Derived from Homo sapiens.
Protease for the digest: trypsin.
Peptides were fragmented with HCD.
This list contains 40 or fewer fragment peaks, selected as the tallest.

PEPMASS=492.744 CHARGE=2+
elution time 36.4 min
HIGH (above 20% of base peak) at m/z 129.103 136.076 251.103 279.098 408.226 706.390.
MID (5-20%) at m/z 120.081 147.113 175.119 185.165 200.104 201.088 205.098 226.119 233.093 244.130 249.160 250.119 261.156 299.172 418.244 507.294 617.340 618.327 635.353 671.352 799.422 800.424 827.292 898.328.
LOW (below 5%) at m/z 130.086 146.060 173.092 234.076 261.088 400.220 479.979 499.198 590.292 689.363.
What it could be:
1. N[Deamidated]YAQVFNK (confidence 0.99)
Formula: C45H65N11O14 | Matched intensity: 72% | Bonds covered: 6 of 7 | Protein match: eIF5-mimic protein 1 (BZW2, Q9Y6E2) | Observed mass: 983.473 Da | Residues the ladder does not order: N1-Y2
Explained peaks: 120.081 = imm(F), 129.103 = y1-H2O, 130.086 = y1-NH3, 136.076 = imm(Y), 147.113 = y1, 200.104 = AQ internal, 244.130 = y2-NH3, 251.103 = a2, 261.088 = b2-H2O, 261.156 = y2, 279.098 = b2, 299.172 = AQV internal, 408.226 = y3, 507.294 = y4, 618.327 = y5-NH3, 635.353 = y5, 689.363 = y6-NH3, 706.390 = y6